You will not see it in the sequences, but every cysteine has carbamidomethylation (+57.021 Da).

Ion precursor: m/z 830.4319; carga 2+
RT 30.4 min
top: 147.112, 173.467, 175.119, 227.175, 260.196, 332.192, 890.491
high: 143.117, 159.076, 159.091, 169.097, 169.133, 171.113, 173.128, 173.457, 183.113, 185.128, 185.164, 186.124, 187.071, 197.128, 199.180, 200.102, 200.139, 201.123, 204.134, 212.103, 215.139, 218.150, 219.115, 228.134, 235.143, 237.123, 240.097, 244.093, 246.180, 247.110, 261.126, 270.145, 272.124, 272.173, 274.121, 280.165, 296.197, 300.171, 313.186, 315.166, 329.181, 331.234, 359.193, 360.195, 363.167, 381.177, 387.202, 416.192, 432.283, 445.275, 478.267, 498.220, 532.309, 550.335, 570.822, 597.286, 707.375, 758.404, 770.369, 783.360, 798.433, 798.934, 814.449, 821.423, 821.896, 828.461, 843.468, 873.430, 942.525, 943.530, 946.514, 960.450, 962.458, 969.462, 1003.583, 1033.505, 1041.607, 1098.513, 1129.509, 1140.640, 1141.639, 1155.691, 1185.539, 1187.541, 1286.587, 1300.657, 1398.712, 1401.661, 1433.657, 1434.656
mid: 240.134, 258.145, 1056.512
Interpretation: M(ox)VLCHLGSGASVTAIK
ID confidence: moderate
Alternative assignments: M(ox)VICHLGSGASVTAIK - very weak
The sequence fits with Ile and with Leu.
Neutral mass: 1658.849 Da
Peak assignments (best match): 147.112 [y1]; 890.491 [y10]; 260.196 [y2]; 219.115 [a2]; 360.195 [b3]; 247.110 [b2]; 315.166 [internal-LGSG]; 798.934 [precursor-64^2 iso1]; 359.193 [internal-ASVT]; 1141.639 [y12 iso1]; 1140.640 [y12]; 770.369 [b6]; 331.234 [y3]; 707.375 [y14^2]; 798.433 [precursor-64^2]; 1003.583 [y11]; 1300.657 [y13]; 570.822 [y12^2]; 183.113 [b2-64]; 821.423 [precursor-18^2]; 1129.509 [b11]; 296.197 [b3-64]; 432.283 [y4]; 258.145 [internal-LGS]; 240.134 [internal-LGS-18]

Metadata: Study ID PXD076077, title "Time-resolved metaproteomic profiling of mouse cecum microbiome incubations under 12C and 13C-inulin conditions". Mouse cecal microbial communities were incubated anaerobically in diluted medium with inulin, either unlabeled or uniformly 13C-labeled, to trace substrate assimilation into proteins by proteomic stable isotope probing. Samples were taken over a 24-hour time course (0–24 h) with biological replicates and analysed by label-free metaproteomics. Protein digestion was performed with trypsin. Tandem mass spectra were obtained on Orbitrap Fusion by means of HCD fragmentation.